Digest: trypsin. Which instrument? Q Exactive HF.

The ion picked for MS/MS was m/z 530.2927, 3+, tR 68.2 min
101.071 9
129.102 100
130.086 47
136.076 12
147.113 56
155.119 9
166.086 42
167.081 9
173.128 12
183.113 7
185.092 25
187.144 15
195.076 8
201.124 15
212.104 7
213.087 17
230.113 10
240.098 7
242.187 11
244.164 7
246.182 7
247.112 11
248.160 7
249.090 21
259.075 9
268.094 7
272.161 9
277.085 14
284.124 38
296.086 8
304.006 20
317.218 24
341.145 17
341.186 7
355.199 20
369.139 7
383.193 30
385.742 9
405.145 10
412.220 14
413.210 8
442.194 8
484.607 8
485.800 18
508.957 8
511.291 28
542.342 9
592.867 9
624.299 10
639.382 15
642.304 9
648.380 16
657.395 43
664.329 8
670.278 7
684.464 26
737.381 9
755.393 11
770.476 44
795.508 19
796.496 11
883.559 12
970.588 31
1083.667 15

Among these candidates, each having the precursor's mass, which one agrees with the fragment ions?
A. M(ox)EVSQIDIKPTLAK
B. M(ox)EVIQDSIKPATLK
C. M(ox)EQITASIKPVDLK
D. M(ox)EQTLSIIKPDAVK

D, i.e. M(ox)EQTLSIIKPDAVK. b and y ions that find a matching peak: 2 for A, 2 for B, 6 for C and 14 for D.

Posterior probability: 99%
Interpreted peaks:
m/z 129.102: y1-H2O
m/z 147.113: y1
m/z 130.086: y1-NH3
m/z 770.476: y7
m/z 657.395: y6
m/z 284.124: internal PDA
m/z 970.588: y9
m/z 383.193: internal PDAV
m/z 511.291: y5-H2O
m/z 317.218: y3
m/z 249.090: a2
m/z 485.800: y9²⁺
m/z 213.087: b2-CH4SO
m/z 341.145: b3-CH4SO
m/z 648.380: y12-NH3²⁺
m/z 639.382: y6-H2O
m/z 1083.667: y10
m/z 412.220: internal KPDA
m/z 277.085: b2
m/z 883.559: y8
m/z 755.393: b7-CH4SO
m/z 405.145: b3
m/z 259.075: b2-H2O
m/z 542.342: y10²⁺
m/z 592.867: y11²⁺
m/z 101.071: immonium Q
m/z 385.742: y7²⁺
m/z 442.194: b4-CH4SO
m/z 508.957: precursor-CH4SO³⁺
m/z 246.182: y2